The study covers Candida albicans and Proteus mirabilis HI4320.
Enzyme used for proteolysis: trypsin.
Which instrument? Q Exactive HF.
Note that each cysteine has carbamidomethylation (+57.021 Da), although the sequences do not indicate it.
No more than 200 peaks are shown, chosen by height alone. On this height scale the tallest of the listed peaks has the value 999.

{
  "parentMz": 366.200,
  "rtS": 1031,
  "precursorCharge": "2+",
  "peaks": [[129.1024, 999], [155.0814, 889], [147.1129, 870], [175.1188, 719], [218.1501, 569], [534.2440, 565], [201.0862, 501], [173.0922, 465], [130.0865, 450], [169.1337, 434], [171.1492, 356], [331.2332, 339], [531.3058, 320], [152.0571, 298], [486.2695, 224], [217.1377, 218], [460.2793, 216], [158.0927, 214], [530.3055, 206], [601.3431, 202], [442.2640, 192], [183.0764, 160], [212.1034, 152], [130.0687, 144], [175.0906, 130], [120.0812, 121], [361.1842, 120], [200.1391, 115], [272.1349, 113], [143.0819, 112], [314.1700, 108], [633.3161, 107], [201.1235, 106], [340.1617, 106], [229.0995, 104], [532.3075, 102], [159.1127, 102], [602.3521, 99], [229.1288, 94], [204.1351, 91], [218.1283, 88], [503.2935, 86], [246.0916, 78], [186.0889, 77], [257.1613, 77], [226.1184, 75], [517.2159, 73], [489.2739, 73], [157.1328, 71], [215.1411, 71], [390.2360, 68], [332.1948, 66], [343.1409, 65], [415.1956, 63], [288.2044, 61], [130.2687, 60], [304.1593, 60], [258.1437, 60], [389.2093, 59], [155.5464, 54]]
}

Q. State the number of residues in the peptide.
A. A total of 7 residues.

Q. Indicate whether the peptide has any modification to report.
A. No, there is none to report.

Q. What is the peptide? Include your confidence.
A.
- EAAELAK	almost certain, 99%

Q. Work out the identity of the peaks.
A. [(129.1024, "y1-H2O"), (130.0865, "y1-NH3"), (147.1129, "y1"), (173.0922, "a2"), (183.0764, "b2-H2O"), (200.1391, "y2-H2O"), (201.0862, "b2"), (201.1235, "y2-NH3"), (218.1501, "y2"), (314.1700, "int AEL"), (331.2332, "y3"), (442.2640, "y4-H2O"), (460.2793, "y4"), (531.3058, "y5"), (532.3075, "y5+i")]

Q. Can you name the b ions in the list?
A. b2.

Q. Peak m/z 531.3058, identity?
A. m/z 531.3058 is due to y5, that is, the last 5 residues (AELAK), charge 1+.

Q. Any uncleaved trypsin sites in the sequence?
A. No missed sites.